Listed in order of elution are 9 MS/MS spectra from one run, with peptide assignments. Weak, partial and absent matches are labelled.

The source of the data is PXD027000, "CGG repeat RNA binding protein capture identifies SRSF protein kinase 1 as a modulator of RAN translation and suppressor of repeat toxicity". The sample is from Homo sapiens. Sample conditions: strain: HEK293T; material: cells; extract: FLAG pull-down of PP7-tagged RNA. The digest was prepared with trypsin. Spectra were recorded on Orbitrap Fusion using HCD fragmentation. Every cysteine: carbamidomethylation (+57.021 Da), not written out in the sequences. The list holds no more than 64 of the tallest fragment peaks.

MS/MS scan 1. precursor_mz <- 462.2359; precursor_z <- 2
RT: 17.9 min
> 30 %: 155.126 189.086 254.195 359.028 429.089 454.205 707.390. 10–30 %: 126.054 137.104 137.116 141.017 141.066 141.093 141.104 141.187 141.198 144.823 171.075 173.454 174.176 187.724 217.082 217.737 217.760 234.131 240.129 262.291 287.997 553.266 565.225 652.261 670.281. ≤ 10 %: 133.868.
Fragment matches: 155.126 y1+ +K(+8.01); 254.195 y2+ +V; 707.390 y6+; 217.082 b2+ +SE; 670.281 b6+; 137.116 y1-H2O+; 652.261 b6-H2O+; 189.086 a2+; 454.205 internal SDK(+8.01)D
Matches:
1. SESDK(+8.01)DVK(+8.01) | 0.35
2. anything else | 0.65

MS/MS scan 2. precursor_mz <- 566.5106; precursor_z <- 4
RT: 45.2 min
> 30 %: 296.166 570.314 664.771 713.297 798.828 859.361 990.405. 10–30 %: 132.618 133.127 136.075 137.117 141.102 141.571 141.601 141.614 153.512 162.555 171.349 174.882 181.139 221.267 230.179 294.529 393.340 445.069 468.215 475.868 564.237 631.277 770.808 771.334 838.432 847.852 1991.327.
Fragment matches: 181.139 y1+ +R(+6.02); 296.166 y2+ +D; 468.215 y4+ +GD; 631.277 y5+ +Y; 859.361 y8+ +GGN; 990.405 y9+ +M; 564.237 y10++ +H; 664.771 y13++ +GGS; 713.297 y14++ +P; 475.868 y14+++; 798.828 y17++ +GGG; 570.314 b6+; 838.432 b10+; 141.102 a2+; 230.179 internal PK(+4.03); 136.075 immonium Y
Matches:
1. APK(+4.03)PDGPGGGPGGSHMGGNYGDDR(+6.02) | 0.90
Monoisotopic mass: 2262.0117 Da; Species: Homo sapiens; Order not fixed by the main ion series: A1-G6, G12-S14, G17-N19, G21-D22

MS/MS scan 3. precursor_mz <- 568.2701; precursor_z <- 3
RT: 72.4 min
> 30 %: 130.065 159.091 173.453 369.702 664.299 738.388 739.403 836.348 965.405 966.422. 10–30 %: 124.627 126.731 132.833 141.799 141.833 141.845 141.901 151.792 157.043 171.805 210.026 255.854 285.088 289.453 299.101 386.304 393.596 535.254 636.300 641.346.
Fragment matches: 641.346 y5+; 738.388 y6+ +P; 369.702 y6++; 535.254 b4+; 664.299 b5+ +E; 965.405 b7+ +WD; 636.300 a5+; 159.091 immonium W
Matches:
1. NR(+6.02)EEEWDPEYTPK(+4.03) | 0.70
2. anything else | 0.30

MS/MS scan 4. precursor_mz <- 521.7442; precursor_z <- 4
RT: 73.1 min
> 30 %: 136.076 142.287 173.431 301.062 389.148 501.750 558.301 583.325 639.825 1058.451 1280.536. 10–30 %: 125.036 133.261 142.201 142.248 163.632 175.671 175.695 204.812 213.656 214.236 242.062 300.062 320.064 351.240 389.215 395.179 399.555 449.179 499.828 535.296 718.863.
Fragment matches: 351.240 y2+ +R(+10.01)R(+10.01); 501.750 y8++; 558.301 y9++ +L; 639.825 y10++ +Y; 718.863 y12++ +SA; 389.148 b3+ +VCE; 136.076 immonium Y
Matches:
1. VCEVCSAYLGLHDNDR(+10.01)R(+10.01) | 0.90
Monoisotopic mass: 2082.9478 Da; Order not fixed by the main ion series: V1-E3, V4-C5, S6-A7, G10-D15

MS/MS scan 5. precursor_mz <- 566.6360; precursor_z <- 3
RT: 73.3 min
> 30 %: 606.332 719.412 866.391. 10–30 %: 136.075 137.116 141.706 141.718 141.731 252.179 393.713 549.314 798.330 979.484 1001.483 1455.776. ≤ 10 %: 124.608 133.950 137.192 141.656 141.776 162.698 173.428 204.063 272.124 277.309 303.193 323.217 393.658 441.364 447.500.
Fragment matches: 252.179 y2+ +PK(+8.01); 323.217 y3+ +A; 549.314 y5+ +PE; 606.332 y6+ +G; 719.412 y7+ +I; 866.391 b8+; 979.484 b9+ +L; 137.116 y1-H2O+
Matches:
1. TK(+8.01)AEEPSDLIGPEAPK(+8.01) | 0.90
Monoisotopic mass: 1696.8854 Da; Species: Homo sapiens; Order not fixed by the main ion series: T1-D8, P12-E13, P15-K16

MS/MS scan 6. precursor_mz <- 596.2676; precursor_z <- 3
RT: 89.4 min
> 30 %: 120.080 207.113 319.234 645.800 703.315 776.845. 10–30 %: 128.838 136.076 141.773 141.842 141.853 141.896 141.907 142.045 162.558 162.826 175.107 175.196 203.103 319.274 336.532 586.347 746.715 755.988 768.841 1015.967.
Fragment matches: 586.347 y4+; 645.800 y10++; 703.315 y11++ +D; 776.845 y12++ +F; 207.113 a2+; 120.080 immonium F
Matches:
1. SFFDNISCDDNR(+6.02)ER(+6.02) | 0.85
2. anything else | 0.15
Monoisotopic mass: 1785.7779 Da; Species: Homo sapiens; Order not fixed by the main ion series: S1-F2, N5-D10, N11-R14

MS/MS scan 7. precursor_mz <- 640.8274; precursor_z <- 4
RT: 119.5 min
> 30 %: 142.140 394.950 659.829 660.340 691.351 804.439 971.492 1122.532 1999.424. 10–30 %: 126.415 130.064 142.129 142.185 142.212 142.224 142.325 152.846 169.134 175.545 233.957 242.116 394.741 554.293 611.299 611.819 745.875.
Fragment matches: 554.293 y5+; 691.351 y6+ +H; 804.439 y7+ +I; 1122.532 y10+ +CSA; 611.299 y11++ +V; 659.829 y12++ +P; 745.875 y14++ +TA; 971.492 b7+
Matches:
1. K(+8.01)VWYEWAVTAPVCSAIHNPTGR(+10.01) | 0.90
Monoisotopic mass: 2559.2812 Da; Species: Homo sapiens; Order not fixed by the main ion series: K1-A7, T9-A10, C13-A15, N18-R22

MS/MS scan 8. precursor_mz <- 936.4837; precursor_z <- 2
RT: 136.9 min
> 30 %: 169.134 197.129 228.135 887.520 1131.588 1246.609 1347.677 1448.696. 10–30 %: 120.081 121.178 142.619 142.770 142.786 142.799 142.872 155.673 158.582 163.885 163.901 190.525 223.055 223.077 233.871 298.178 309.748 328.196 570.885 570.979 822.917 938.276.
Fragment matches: 887.520 y7+; 1131.588 y9+ +ED; 1246.609 y10+ +D; 1347.677 y11+ +T; 1448.696 y12+ +T; 822.917 y14++ +PV; 228.135 b2+ +LN; 169.134 internal PV-CO; 197.129 internal PV; 298.178 internal PVT; 120.081 immonium F
Matches:
1. LNPVTTDEDLEIIFSR(+10.01) | 0.90
Monoisotopic mass: 1870.9552 Da; Species: Homo sapiens; Order not fixed by the main ion series: L1-N2, P3-V4, E8-D9, L10-R16

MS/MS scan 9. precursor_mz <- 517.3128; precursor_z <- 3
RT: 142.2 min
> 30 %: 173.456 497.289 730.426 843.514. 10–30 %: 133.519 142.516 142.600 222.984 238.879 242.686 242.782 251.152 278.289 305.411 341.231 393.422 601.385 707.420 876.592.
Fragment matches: 341.231 y3+ +SVK(+8.01); 601.385 y5+ +FL; 730.426 y6+ +E; 843.514 y7+ +L; 251.152 b2+ +HL; 497.289 b4+ +VF; 707.420 b6+ +PL
Matches:
1. HLVFPLLEFLSVK(+8.01) | 0.99
Monoisotopic mass: 1548.9159 Da; Species: Homo sapiens; Order not fixed by the main ion series: H1-L2, V3-F4, P5-L6, F9-L10, S11-K13